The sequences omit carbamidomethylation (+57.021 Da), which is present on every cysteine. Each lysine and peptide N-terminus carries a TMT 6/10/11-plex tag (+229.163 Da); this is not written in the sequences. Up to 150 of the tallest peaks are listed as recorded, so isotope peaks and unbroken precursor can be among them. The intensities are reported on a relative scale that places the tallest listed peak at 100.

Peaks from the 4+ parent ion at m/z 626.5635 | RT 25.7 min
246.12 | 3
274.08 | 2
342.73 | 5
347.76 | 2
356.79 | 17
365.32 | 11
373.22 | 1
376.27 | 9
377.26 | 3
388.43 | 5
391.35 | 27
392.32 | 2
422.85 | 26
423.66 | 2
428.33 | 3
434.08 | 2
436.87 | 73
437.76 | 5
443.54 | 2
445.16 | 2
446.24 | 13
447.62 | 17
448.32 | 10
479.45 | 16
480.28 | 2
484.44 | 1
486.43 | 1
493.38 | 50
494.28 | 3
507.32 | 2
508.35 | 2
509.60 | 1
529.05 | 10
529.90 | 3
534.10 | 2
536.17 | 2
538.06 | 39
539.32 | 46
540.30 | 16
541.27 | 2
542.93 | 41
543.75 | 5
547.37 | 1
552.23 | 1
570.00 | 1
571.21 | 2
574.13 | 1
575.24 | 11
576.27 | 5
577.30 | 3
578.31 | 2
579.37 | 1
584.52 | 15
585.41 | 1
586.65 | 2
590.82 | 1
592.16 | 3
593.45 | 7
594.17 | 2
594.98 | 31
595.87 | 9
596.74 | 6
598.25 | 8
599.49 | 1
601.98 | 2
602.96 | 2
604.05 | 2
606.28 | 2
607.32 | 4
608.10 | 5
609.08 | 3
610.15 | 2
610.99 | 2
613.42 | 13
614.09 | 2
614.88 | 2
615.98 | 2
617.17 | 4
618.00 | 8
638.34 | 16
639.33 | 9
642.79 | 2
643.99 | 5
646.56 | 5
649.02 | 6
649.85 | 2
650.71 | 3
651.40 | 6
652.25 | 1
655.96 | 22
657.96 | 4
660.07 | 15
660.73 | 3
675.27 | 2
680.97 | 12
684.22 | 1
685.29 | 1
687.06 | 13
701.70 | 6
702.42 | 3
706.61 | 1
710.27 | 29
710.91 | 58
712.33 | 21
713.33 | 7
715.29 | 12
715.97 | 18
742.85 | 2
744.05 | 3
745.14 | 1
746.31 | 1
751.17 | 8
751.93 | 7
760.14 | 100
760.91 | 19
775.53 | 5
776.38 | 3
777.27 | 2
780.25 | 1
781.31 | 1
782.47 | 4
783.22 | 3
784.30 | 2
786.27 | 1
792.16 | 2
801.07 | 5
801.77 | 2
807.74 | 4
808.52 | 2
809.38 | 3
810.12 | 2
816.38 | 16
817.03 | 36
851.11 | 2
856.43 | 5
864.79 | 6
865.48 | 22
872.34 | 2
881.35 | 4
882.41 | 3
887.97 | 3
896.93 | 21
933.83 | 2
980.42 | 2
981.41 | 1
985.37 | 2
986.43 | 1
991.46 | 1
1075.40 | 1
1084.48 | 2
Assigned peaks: y(11)^2+ = 760.14, b(5)^2+ = 436.87, b(6)^2+ = 493.38, y(2) = 539.32, b(7)^2+ = 542.93, y(7)^2+ = 538.06, y(8)^2+ = 594.98, y(10)^2+ or b(16)^3+ = 710.27, b(15)^3+ = 655.96, b(4) = 712.33, y(13)^2+ = 896.93, b(4)^2+ = 356.79, y(3) = 638.34, y(12)^2+ = 816.38, y(2) M+1 = 540.30, b(8)-18^2+ = 584.52, y(9)^2+ = 660.07, y(15)^3+ = 687.06, b(2) = 446.24, b(10)^2+ = 715.29, b(3) = 575.24, y(3) M+1 = 639.33, y(1) = 376.27, y(13)^3+ = 598.25, b(4) M+1 = 713.33, y(4) = 775.53, b(3) M+1 = 576.27, y(4) M+1 = 776.38, y(1) M+1 = 377.26, b(6) = 985.37, b(7) = 1084.48, b(6) M+1 = 986.43
Candidate: SEEHCIVTEDGNQHVYK (confidence 99%)
Precursor error: +1.4 ppm
Matched intensity: 53%
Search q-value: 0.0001
Protein match: Pyridine nucleotide-disulfide oxidoreductase domain-containing protein 1 (PYROXD1, Q8WU10)
Taxon: Homo sapiens
Stretches of unproven order: S1-E2, G11-Q13

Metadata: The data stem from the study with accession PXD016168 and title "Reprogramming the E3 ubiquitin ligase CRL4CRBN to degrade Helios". Taxonomy: Homo sapiens. Sample conditions: run type: fraction series; strain: Jurkat; material: cells; health: T-cell acute lymphoblastic leukemia cell line; time: 4 hours; tmt channels: vehicle (DMSO) x3, ALV1 1 µM, ALV2 1 µM; fraction: 6. Cleavage enzyme: trypsin. The measurements used Orbitrap Fusion Lumos as the mass spectrometer and CID for fragmentation. Low-resolution MS/MS; allow 0.5 m/z on fragment masses.